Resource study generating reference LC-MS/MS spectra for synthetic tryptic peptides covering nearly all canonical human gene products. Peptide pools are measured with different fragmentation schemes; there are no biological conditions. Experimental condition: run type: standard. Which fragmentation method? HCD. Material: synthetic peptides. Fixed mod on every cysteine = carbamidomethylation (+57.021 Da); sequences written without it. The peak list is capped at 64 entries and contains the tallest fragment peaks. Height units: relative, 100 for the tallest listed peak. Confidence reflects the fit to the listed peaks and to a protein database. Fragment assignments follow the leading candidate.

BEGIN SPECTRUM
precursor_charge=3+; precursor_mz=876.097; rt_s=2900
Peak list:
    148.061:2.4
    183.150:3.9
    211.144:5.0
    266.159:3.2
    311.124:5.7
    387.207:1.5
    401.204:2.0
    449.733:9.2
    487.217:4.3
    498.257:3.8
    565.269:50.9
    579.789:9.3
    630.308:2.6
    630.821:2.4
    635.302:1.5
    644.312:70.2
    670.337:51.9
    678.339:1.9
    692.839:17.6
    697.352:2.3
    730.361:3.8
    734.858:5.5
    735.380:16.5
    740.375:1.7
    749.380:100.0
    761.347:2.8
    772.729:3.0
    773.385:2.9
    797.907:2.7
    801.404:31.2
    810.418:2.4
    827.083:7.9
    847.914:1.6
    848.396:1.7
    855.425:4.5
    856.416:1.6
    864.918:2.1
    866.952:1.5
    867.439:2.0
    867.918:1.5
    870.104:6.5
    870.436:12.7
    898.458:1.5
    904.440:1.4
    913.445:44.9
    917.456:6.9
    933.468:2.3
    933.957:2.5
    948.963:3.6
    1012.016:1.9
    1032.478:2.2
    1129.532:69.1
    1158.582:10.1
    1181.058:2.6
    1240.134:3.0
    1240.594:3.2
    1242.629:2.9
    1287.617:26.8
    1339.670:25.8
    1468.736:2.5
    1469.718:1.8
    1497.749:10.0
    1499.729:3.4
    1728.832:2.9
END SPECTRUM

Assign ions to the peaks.
ion	m/z
y1	148.061
y2	311.124
y7	917.456
y8	1032.478
y9	1129.532
y9++	565.269
y10	1242.629
y11	1339.670
y11++	670.337
y12++	734.858
y14	1728.832
y14++	864.918
y15++	913.445
y16++	948.963
y20++	1181.058
b2	266.159
b6	730.361
b7	801.404
b7++	401.204
b8	898.458
b8++	449.733
b9++	498.257
b10	1158.582
b10++	579.789
b11	1287.617
b11++	644.312
b12++	692.839
b13	1497.749
b13++	749.380
b14++	797.907
b15++	855.425
b17++	933.468
y15-H2O++	904.440
b11-H2O++	635.302
b13-H2O++	740.375
p-H2O+++	870.104
internal-PL-CO	183.150
internal-PL	211.144
internal-PPYE	487.217
internal-PPYEPL	697.352
p-H2O+++ 13C	870.436

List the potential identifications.
HKGPYFAPPYEPLPDGVRFFYE (99%)

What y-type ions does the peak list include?
y1, y2, y7, y8, y9, y10, y11, y12, y14, y15, y16 and y20.

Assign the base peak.
The peak at m/z 749.380 is b13++: the first 13 residues (HKGPYFAPPYEPL), charge 2+.